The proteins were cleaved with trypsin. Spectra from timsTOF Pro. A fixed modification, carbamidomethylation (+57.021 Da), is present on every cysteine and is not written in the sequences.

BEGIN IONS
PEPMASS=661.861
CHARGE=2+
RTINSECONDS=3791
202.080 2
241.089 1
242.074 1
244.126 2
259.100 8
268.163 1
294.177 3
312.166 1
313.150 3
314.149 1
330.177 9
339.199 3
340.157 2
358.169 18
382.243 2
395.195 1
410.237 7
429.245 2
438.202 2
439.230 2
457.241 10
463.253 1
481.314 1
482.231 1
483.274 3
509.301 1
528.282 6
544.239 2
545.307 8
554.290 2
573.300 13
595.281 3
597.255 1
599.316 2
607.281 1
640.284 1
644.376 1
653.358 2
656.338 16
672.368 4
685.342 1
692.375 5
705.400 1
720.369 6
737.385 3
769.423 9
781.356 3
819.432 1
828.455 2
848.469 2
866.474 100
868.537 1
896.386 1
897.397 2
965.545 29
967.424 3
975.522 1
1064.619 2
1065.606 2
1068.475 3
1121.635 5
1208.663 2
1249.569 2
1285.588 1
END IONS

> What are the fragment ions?
y2 at 294.177 | y4 at 528.282 | y5 at 599.316 | y6 at 656.338 | y7 at 769.423 | y9 at 965.545 | y9^2+ at 483.274 | y10 at 1064.619 | y11 at 1121.635 | y12 at 1208.663 | b2 at 202.080 | b3 at 259.100 | b4 at 358.169 | b5 at 457.241 | b6 at 554.290 | b10 at 866.474 | b3-H2O at 241.089 | b3-NH3 at 242.074 | b4-H2O at 340.157 | b5-H2O at 439.230 | b10-H2O at 848.469 | a4 at 330.177 | a5 at 429.245 | parent-NH3^2+ at 653.358 | internal-SGV at 244.126 | internal-PLG at 268.163 | internal-PLGA at 339.199 | internal-PLGAA at 410.237 | internal-PLGAAY at 573.300

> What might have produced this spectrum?
NSGVVPLGAAYFK (99%)

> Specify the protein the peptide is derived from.
Serpin domain-containing protein (GSONMT00060072001, A0A060WQ76, Oncorhynchus mykiss), residues 263 to 275; the same sequence is also encoded elsewhere (other genes: 7).